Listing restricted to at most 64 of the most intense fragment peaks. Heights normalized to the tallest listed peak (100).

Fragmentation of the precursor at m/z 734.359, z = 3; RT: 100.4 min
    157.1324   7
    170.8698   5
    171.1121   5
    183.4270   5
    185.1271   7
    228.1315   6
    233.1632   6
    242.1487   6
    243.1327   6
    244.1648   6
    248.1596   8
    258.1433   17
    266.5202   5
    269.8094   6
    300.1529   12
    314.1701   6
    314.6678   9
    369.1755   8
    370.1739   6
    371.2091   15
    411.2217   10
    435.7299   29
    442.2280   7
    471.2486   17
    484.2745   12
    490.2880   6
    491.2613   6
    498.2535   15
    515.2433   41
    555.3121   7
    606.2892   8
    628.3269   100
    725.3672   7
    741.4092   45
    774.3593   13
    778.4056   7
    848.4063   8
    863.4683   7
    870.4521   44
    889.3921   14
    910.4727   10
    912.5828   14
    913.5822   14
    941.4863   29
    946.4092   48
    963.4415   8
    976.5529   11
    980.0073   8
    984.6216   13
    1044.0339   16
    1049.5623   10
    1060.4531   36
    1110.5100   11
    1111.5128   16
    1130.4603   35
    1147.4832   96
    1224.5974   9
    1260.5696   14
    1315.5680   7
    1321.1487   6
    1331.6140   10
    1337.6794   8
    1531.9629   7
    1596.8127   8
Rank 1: [+57.0215]-VTEQLIEAISNGDFESYTK - moderate
Ions assigned: 157.13 (internal AI-CO), 185.13 (internal AI), 242.15 (internal QL), 243.13 (internal IE), 248.16 (y2), 258.14 (b2), 314.17 (internal IEA), 369.18 (b3-H2O), 411.22 (y3), 484.27 (internal EQLI), 498.25 (y4), 515.24 (b4), 628.33 (b5), 741.41 (b6), 774.36 (y6), 870.45 (b7), 889.39 (y7), 941.49 (b8), 946.41 (y8), 1060.45 (y9), 1130.46 (y10-NH3), 1147.48 (y10), 1260.57 (y11), 1331.61 (y12)

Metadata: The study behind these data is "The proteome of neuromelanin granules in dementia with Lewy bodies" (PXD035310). organism=Homo sapiens. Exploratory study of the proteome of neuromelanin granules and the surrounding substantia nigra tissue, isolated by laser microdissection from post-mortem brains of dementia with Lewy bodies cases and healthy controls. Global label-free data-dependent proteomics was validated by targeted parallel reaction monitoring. Protein cleavage by trypsin. These are HCD spectra acquired on Orbitrap Fusion Lumos.